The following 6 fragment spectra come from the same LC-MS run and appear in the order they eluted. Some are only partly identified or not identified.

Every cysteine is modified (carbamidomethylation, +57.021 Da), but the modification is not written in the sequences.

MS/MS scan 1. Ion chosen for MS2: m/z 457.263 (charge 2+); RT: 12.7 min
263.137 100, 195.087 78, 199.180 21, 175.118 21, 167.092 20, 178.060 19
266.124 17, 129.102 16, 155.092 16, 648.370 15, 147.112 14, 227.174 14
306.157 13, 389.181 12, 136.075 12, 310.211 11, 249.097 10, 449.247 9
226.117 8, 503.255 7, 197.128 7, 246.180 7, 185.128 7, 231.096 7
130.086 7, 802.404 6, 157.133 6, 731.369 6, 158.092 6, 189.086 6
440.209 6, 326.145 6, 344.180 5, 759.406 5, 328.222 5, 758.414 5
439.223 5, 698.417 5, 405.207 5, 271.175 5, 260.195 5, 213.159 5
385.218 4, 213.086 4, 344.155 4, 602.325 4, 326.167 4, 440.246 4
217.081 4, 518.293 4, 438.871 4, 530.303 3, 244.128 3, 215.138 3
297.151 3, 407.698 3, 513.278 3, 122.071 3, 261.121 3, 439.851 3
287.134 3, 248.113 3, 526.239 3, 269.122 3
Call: no peptide assigned

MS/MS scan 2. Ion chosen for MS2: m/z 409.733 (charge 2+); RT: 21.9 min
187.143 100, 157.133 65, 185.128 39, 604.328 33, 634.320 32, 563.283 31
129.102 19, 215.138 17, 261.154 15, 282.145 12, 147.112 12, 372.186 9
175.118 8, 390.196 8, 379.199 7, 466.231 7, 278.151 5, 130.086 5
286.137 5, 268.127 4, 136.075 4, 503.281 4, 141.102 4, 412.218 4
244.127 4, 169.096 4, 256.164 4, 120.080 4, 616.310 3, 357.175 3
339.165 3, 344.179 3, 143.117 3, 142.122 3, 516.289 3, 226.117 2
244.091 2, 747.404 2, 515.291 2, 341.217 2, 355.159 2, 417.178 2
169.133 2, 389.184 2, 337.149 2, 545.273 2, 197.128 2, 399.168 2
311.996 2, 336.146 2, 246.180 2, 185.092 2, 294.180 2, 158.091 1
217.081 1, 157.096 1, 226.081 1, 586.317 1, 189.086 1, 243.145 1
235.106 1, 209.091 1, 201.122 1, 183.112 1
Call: TLTELNK - 45%; or TLTLENK - 5%
Two adjacent residues could be the other way round.
Labelled peaks, assuming the first: y1 = 147.112, y2 = 261.154, y4 = 503.281, y5 = 604.328, b2 = 215.138, y1-H2O = 129.102, y1-NH3 = 130.086, y2-H2O = 243.145, y2-NH3 = 244.127, y5-H2O = 586.317, b2-H2O = 197.128, a2 = 187.143, ELN-H2O internal = 339.165, LTE internal = 344.179, ELN internal = 357.175

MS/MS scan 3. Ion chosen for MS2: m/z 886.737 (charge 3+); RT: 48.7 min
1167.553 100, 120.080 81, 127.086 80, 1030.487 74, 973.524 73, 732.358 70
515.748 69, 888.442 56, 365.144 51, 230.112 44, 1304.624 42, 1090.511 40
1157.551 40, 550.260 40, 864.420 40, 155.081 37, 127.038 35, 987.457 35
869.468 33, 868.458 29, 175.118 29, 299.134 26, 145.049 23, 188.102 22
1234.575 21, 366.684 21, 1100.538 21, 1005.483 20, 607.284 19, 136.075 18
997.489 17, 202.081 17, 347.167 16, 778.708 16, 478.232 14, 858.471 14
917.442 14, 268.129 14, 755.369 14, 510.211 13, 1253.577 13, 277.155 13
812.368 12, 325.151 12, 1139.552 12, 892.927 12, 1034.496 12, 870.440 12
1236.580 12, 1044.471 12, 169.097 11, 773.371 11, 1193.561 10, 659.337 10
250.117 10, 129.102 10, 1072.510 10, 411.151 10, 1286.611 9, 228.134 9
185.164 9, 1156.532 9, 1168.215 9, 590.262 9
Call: unknown

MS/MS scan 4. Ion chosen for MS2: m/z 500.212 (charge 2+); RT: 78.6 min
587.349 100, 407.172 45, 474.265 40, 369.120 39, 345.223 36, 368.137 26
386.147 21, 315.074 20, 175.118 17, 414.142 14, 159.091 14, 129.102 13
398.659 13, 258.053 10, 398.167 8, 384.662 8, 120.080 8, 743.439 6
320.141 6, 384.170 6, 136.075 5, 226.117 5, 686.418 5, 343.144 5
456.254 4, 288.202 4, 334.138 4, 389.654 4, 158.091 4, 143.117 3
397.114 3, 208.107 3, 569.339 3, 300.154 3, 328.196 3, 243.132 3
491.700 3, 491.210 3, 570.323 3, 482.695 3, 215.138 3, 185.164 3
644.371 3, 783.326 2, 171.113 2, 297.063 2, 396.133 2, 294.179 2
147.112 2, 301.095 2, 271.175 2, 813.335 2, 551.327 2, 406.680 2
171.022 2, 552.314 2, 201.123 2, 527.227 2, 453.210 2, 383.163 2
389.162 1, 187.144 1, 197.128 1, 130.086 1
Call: unidentified

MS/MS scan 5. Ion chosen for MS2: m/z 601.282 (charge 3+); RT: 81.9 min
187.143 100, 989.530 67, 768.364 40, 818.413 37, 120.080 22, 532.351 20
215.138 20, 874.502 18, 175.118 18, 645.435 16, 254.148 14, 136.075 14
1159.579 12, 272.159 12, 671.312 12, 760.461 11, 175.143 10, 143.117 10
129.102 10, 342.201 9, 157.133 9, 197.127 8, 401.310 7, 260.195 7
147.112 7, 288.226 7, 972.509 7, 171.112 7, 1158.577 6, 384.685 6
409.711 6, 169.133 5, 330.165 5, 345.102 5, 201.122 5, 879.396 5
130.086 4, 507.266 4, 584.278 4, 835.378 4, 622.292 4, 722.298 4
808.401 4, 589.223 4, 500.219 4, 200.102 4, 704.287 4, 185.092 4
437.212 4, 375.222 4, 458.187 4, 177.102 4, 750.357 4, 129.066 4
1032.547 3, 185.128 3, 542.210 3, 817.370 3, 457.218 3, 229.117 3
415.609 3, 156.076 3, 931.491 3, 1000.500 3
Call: EKDFDSLAQPSFFDR - 98%
Molecular formula: C81H116N20O27
Intensity explained: 19%
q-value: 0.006
Protein: Collagen alpha-2(VI) chain (Col6a2, Q02788)
Organism: Mus musculus
Order taken from the database: E1-S6, A8-Q9, F13-D14
Labelled peaks: y1 = 175.118, y3 = 437.212, y4 = 584.278, y5 = 671.312, y6 = 768.364, y6(2+) = 384.685, b6 = 722.298, b7 = 835.378, y6-H2O = 750.357, y7-NH3 = 879.396, b6-H2O = 704.287, b7-H2O = 817.370, imm F = 120.080

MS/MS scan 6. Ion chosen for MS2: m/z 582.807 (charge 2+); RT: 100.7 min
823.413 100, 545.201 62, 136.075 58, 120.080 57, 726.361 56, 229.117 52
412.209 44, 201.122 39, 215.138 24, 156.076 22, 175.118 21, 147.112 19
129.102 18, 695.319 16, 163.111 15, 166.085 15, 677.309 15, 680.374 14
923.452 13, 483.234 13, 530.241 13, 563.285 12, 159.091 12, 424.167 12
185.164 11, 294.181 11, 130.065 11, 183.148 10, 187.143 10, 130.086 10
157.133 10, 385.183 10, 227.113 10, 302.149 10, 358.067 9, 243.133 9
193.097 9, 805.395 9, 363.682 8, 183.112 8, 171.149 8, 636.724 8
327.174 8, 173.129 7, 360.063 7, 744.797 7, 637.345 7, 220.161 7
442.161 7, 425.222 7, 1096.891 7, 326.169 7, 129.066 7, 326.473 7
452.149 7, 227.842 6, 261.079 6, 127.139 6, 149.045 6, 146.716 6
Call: LDLPPGFMFK - 90%
Molecular formula: C57H85N11O13S
Intensity explained: 46%
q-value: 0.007
Protein: Myc box-dependent-interacting protein 1 (Bin1, O08539)
Organism: Mus musculus
Order taken from the database: L1-D2, P5-F7
Labelled peaks: y1 = 147.112, y2 = 294.181, y3 = 425.222, y6 = 726.361, y6(2+) = 363.682, y7 = 823.413, y7(2+) = 412.209, b2 = 229.117, y1-H2O = 129.102, y1-NH3 = 130.086, a2 = 201.122, PGF internal = 302.149, DLP internal = 326.169, PPGFM internal = 530.241, PPGFMF internal = 677.309, imm F = 120.080

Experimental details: organism=Mus musculus. The study examines how pancreatic cancer-induced cachexia changes the active kinome of skeletal muscle. Mice received orthotopic pancreatic cancer cells or a sham surgery. Quadriceps muscle was collected when tumour-bearing mice showed cachexia and was profiled by kinase inhibitor bead enrichment and LC-MS/MS. Sample conditions: strain: C57BL/6J; material: quadriceps muscle; extract: multiplexed kinase inhibitor bead enrichment. The proteins had been digested by trypsin. These are HCD spectra acquired on Q Exactive HF.